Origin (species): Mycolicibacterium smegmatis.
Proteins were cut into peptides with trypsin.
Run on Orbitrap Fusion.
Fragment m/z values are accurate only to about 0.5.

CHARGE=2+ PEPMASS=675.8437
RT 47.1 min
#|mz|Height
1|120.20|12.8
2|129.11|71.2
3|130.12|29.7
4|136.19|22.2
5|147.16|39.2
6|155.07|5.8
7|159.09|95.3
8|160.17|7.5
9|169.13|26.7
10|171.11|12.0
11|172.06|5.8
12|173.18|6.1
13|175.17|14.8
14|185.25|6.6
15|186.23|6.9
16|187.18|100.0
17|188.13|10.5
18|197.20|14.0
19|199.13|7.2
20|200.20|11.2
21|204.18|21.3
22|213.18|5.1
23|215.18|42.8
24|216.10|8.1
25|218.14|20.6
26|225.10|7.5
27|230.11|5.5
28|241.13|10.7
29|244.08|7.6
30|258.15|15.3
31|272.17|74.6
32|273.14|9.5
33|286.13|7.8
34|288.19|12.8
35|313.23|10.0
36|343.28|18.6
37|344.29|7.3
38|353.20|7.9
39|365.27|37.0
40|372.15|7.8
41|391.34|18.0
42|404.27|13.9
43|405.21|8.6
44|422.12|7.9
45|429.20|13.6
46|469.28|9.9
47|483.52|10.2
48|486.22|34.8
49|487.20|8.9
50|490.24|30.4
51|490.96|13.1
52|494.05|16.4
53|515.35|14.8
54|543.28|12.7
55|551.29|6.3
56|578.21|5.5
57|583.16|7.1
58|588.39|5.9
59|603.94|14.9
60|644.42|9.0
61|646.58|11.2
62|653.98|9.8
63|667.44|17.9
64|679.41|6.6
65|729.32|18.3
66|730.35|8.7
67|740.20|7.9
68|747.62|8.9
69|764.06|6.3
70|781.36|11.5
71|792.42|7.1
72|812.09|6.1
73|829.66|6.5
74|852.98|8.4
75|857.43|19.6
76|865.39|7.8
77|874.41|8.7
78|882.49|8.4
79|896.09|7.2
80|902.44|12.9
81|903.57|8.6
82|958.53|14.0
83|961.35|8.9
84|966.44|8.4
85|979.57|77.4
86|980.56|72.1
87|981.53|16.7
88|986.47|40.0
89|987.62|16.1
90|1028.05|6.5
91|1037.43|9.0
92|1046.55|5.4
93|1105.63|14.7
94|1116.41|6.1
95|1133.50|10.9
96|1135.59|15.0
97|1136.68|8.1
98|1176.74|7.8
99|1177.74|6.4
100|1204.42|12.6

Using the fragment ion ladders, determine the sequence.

The precursor, m/z 675.8437 with charge state 2+, has neutral mass 1349.673 Da.

y ions, from the C-terminus, starting at water plus a proton (19.018):
y1 147.16: +128.14 = K/Q
y2 218.14: +70.98 = A
y3 365.27: +147.13 = F
y(n) 865.39: +500.12 = a gap of unknown composition
Remainder from the last y ion to MH+: 485.29 = a gap of unknown composition

The b ions, taken from the N-terminus, build up from a proton (1.007):
b2 258.15: +257.14 = possibly A + W, or C(+57.02) + P, or E + K/Q, or R + T (order not shown)
b4 486.22: +228.07 = possibly D + L/I, or E + V, or M + P, or N + N (order not shown)
b5 543.28: +57.06 = G
b6 729.32: +186.04 = W
b7 857.43: +128.11 = K/Q
b8 986.47: +129.04 = E
b9 1133.50: +147.03 = F
MH+ - H2O - last b ion: 199.17 = possibly A + K/Q (order not shown)

That gives [gap 257.14][gap 228.07]GW(K/Q)EFA(K/Q); these steps do not settle the rest.

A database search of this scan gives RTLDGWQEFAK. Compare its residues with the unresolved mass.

The gap of 257.14 is RT, calculated 257.149.
The gap of 228.07 is LD, calculated 228.111.
The whole peptide comes to 1349.673 Da, against 1349.673 measured.

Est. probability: 99%
Ion assignments: 147.16: y1 +K, 218.14: y2 +A, 365.27: y3 +F, 865.39: y7, 490.96: y8²⁺ +D, 258.15: b2 +RT, 486.22: b4 +LD, 543.28: b5 +G, 272.17: b5²⁺, 729.32: b6 +W, 857.43: b7 +Q, 986.47: b8 +E, 1133.50: b9 +F, 200.20: y2-H2O, 241.13: b2-NH3, 353.20: b3-H2O, 469.28: b4-NH3, 230.11: a2, 343.28: a3, 129.11: a1 or y1-H2O, 120.20: immonium F, 159.09: immonium W, 487.20: b4 iso1, 730.35: b6 iso1, 987.62: b8 iso1